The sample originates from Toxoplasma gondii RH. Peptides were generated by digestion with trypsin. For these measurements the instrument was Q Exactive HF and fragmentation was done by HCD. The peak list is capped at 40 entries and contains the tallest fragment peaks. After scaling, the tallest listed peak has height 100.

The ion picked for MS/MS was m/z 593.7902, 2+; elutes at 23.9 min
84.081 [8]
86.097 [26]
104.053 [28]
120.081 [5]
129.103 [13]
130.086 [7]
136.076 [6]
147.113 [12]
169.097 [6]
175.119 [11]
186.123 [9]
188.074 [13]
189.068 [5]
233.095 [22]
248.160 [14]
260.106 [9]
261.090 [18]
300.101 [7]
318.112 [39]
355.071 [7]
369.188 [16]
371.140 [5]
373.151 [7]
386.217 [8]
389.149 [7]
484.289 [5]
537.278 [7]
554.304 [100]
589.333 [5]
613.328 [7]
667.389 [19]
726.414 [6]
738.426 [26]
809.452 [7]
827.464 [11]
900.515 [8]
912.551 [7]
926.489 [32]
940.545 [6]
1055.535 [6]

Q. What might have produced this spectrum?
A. MEGMALPAPNR (99%)

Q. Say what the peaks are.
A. 175.12 -> y1, 386.22 -> y3, 554.30 -> y5, 667.39 -> y6, 738.43 -> y7, 926.49 -> y9, 1055.54 -> y10, 261.09 -> b2, 318.11 -> b3, 369.19 -> y3-NH3, 537.28 -> y5-NH3, 300.10 -> b3-H2O, 233.10 -> a2, 169.10 -> internal-PA, 189.07 -> internal-GM, 260.11 -> internal-GMA, 389.15 -> internal-EGMA, 86.10 -> imm. L/I, 104.05 -> imm. M

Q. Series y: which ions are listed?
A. y1, y3, y5, y6, y7, y9 and y10.

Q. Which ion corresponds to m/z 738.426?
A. m/z 738.426, ion y7, the last 7 residues (ALPAPNR), charge 1+.